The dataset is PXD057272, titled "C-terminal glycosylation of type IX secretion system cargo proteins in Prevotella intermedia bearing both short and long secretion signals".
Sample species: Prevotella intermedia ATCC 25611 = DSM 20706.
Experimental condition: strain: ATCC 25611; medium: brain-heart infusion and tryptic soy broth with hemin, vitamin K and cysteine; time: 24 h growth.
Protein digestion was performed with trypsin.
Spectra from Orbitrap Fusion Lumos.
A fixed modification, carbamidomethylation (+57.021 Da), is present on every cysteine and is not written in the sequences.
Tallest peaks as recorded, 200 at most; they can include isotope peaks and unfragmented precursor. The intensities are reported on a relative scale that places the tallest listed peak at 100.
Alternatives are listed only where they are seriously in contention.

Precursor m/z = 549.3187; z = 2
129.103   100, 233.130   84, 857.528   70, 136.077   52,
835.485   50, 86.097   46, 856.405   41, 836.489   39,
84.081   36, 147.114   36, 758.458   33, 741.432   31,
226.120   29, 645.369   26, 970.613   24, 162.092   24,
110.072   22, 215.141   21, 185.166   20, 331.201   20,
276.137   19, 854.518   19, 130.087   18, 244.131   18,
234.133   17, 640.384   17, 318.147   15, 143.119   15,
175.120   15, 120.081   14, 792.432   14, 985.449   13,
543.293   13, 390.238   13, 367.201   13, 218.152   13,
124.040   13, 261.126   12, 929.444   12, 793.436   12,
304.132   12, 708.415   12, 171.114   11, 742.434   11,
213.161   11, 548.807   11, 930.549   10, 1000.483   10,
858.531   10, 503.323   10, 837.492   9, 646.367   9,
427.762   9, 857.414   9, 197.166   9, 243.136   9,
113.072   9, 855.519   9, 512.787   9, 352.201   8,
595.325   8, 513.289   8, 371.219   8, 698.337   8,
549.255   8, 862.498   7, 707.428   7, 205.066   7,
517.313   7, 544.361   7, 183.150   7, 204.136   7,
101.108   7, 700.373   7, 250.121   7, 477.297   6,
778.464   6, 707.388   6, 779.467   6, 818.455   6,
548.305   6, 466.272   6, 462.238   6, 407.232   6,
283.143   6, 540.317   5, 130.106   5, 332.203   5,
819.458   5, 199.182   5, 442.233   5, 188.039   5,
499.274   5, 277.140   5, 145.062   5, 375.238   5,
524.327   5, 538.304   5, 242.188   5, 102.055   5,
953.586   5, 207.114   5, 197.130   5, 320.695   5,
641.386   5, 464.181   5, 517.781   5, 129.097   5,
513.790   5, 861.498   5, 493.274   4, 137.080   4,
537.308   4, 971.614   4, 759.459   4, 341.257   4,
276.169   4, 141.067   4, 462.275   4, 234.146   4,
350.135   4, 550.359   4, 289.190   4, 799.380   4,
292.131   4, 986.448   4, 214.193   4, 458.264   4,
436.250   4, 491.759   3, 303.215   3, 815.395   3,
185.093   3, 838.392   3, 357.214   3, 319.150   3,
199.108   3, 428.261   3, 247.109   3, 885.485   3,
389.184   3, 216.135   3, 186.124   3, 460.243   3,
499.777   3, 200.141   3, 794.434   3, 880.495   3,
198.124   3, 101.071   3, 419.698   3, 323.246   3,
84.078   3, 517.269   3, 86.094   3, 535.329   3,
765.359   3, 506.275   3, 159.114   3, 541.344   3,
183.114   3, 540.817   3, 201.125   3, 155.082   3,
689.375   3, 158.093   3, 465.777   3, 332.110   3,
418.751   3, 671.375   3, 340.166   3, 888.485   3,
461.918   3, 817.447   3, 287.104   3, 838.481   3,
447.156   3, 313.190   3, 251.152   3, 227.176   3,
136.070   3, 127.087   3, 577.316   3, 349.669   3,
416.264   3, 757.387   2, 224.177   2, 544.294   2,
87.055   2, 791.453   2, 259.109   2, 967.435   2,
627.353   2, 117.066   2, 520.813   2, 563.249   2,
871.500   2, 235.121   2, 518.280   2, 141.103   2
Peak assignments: imm K-NH3 84.081; imm L/I 86.097; imm K 101.108; imm H 110.072; a2 117.066; y1-H2O 129.103; y1-NH3 130.087; y1-H2O isotope 130.106; b2 145.062; y1 147.114; y2-H2O 200.141; y2-NH3 201.125; a3 216.135; y2 218.152; b3-H2O 226.120; b3 244.131; y3 289.190; y6^2 320.695; int LTH 352.201; b4 357.214; y7^2 371.219; y4 390.238; y8^2 427.762; y8^2 isotope 428.261; b5 458.264; y9^2 477.297; y5 503.323; y10^2 520.813; parent-H2O^2 540.317; parent-H2O^2 isotope 540.817; b6-H2O 577.316; b6 595.325; y6 640.384; y6 isotope 641.386; b7 708.415; y7 741.432; y7 isotope 742.434; b8-H2O 791.453; y8 854.518; y8 isotope 855.519; b9 880.495; y9 953.586
Candidates, best first:
#1 GSVLTHITAAK, probability 0.99
PTMs: none
Calculated mass: 1096.6241 Da
Precursor mass error: -1.1 ppm
Bonds covered: 10 of 10
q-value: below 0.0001
Observed mass: 1096.623 Da
Stretches of unproven order: none
Another precursor seems to contribute: KIVIQTIQR/2 at m/z 549.85, with y1 175.120; b2 242.188; b3 341.257; y3 416.264; y4 517.313; y5 645.369; y6 758.458; y7 857.528; y8 970.613